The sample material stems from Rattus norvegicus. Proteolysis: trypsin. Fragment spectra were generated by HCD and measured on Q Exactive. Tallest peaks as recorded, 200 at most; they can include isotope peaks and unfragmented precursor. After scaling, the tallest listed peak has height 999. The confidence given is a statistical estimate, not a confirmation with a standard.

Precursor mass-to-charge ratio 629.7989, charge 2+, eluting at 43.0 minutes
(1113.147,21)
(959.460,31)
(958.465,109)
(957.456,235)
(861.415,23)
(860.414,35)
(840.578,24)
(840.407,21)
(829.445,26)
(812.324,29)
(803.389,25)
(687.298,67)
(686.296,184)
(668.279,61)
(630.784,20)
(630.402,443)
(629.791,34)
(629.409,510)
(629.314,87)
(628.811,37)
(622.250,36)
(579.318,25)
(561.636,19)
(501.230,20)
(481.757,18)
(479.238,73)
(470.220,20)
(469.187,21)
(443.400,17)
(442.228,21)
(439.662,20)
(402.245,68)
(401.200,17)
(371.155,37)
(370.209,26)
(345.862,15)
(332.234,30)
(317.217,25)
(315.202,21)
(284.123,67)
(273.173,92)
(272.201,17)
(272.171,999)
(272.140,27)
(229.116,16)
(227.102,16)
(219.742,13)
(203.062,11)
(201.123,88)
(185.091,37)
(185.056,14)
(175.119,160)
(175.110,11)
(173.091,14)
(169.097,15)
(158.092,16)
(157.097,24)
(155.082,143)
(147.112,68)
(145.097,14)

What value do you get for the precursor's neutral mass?
1257.583 Da, found by subtracting 1.00728 from the m/z and multiplying the difference by 2.

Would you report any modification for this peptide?
No modification to report.

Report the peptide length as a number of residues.
12 residues.

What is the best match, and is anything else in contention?
ATEPGSEVTDPR
Conf.: almost certain, 99%

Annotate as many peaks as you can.
a2 145.097 | b2-H2O 155.082 | y1-NH3 158.092 | b2 173.091 | y1 175.119 | VT internal 201.123 | EP internal 227.102 | EV internal 229.116 | y2 272.171 | y2 isotope 273.173 | b3-H2O 284.123 | EPGS internal 371.155 | y9-H2O++ 470.220 | y9++ 479.238 | y7 803.389 | y8 860.414 | y8 isotope 861.415 | y9 957.456 | y9 isotope 958.465 | y9 2nd isotope 959.460

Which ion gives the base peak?
You are looking at y2 at m/z 272.171, which corresponds to the last 2 residues (PR), charge 1+.

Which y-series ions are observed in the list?
y1, y2, y7, y8 and y9.

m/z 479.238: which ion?
Peak m/z 479.238 -> y9++: the last 9 residues (PGSEVTDPR), charge 2+.

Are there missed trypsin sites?
Zero missed sites.